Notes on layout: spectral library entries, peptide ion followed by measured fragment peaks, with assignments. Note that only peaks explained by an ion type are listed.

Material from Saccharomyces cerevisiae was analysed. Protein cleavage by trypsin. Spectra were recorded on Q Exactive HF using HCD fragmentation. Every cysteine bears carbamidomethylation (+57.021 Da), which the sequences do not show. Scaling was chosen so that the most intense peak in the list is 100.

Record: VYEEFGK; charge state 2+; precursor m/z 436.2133
72.081 | 100 imm. V
84.045 | 5 imm. E-H2O
84.081 | 28 imm. K-NH3
101.108 | 3 imm. K
102.055 | 4 imm. E
120.081 | 26 imm. F
129.103 | 32 y1-H2O
130.086 | 13 y1-NH3
136.076 | 75 imm. Y
147.113 | 19 y1
186.124 | 11 y2-H2O
204.135 | 25 y2
235.145 | 29 a2
259.093 | 7 EE internal
265.119 | 7 YE-CO internal
293.113 | 8 YE internal
351.202 | 25 y3
422.154 | 7 YEE internal
462.235 | 6 y4-H2O
480.246 | 6 y4
591.280 | 5 y5-H2O
609.287 | 9 y5
772.347 | 7 y6
How sure: 0.99

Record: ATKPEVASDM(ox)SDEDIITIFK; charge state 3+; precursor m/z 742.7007
173.093 | 19 b2
276.171 | 9 y2-H2O
294.181 | 100 y2
310.213 | 16 IIT-H2O internal
326.171 | 45 PEV internal
328.222 | 8 IIT internal
350.102 | 15 SDM(ox) internal
360.103 | 12 DED internal
397.208 | 19 PEVA internal
407.264 | 25 y3
447.133 | 10 SDED internal
508.313 | 60 y4
527.284 | 12 b5
599.266 | 12 PEVASD internal
621.396 | 37 y5
626.348 | 22 b6
697.391 | 14 b7
734.486 | 20 y6
756.346 | 11 y13-H2O^2
849.507 | 28 y7
899.445 | 38 b9
960.548 | 12 y8-H2O
978.549 | 21 y8
1093.574 | 22 y9
1180.610 | 22 y10
How sure: 0.99